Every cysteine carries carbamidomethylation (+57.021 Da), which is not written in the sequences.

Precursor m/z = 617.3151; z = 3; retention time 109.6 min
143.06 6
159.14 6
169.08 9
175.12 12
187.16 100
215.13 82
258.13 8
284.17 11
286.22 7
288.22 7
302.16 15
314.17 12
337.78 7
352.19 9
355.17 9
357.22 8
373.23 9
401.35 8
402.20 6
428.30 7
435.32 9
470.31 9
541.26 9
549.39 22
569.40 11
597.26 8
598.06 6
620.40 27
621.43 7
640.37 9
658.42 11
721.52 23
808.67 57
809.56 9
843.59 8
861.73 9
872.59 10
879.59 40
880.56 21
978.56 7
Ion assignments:
y1 +R 175.12
y2 +L 288.22
y3 +F 435.32
y4 +N 549.39
y5 +A 620.40
y6 +T 721.52
y7 +S 808.67
y8 +A 879.59
y9 +V 978.56
b2 +DV 215.13
b3 +V 314.17
b9 872.59
b6-H2O 597.26
a2 187.16
a3 286.22
a7 658.42
y5 isotope 621.43
y7 isotope 809.56
y8 isotope 880.56
Leading candidate: DVVDSVADAVASTANFLR 99%
Modified residues: none | Calculated monoisotopic mass: 1848.9218 Da | Precursor error: +0.9 ppm | Explained intensity: 72% | Bonds covered: 11 of 17 | Precursor neutral mass: 1848.923 Da | Order not shown by the fragments: D1-V2, D4-A9

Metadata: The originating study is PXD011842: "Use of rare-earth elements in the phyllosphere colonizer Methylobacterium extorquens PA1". Sample organism: Methylorubrum extorquens PA1. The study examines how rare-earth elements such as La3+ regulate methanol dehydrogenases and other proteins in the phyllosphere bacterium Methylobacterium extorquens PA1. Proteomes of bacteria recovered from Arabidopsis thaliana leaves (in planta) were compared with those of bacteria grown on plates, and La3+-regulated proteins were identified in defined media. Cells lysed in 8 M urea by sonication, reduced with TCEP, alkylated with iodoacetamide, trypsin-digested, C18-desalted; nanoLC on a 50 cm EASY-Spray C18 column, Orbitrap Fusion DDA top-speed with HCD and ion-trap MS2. Protease: trypsin. Which instrument and fragmentation? Orbitrap Fusion and HCD. MS2 resolution: low (0.5 m/z tolerance).